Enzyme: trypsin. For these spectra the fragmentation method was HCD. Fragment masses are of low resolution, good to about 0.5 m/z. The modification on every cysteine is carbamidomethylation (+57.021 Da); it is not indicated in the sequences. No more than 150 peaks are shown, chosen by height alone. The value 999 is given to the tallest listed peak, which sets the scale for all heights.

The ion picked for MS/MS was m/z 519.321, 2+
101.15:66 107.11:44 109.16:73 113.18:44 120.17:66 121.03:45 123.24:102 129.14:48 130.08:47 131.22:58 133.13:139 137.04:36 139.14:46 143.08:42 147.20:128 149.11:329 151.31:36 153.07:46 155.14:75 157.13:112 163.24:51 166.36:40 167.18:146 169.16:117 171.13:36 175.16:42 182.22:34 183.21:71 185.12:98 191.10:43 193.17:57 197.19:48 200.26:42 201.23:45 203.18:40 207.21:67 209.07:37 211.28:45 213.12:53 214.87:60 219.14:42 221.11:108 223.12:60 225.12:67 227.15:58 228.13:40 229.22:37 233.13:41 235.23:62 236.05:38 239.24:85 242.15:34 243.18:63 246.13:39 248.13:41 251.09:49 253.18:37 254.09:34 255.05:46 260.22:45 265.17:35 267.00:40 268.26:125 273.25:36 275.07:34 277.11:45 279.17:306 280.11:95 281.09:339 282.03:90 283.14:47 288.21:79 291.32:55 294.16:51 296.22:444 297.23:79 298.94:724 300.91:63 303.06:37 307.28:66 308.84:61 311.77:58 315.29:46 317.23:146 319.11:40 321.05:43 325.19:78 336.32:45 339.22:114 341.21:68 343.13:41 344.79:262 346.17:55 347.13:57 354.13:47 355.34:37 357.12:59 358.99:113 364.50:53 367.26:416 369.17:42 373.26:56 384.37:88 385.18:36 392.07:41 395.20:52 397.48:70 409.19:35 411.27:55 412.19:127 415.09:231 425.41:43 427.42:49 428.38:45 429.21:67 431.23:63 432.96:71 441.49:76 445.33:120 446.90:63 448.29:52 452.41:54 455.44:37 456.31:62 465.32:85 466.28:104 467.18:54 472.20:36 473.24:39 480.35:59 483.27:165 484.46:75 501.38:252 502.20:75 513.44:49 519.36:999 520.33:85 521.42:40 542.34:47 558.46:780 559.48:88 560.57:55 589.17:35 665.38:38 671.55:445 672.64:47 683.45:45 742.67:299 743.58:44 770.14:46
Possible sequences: {"[Gln->pyro-Glu]-QALAILQGLK": 0.99}
PTMs: cyclisation to pyroglutamate on the N-terminus
Calculated mass: 1036.6281 Da
Observed mass: 1036.627 Da
What each peak is:
| m/z | ion |
|---|---|
| 147.20 | y(1) |
| 155.14 | a(2) |
| 183.21 | b(2) |
| 260.22 | y(2) |
| 268.26 | a(3) |
| 279.17 | b(3)-NH3 |
| 296.22 | b(3) |
| 317.23 | y(3) |
| 339.22 | a(4) |
| 367.26 | b(4) |
| 445.33 | y(4) |
| 480.35 | b(5) |
| 558.46 | y(5) |
| 559.48 | y(5) 13C |
| 671.55 | y(6) |
| 672.64 | y(6) 13C |
| 742.67 | y(7) |
| 743.58 | y(7) 13C |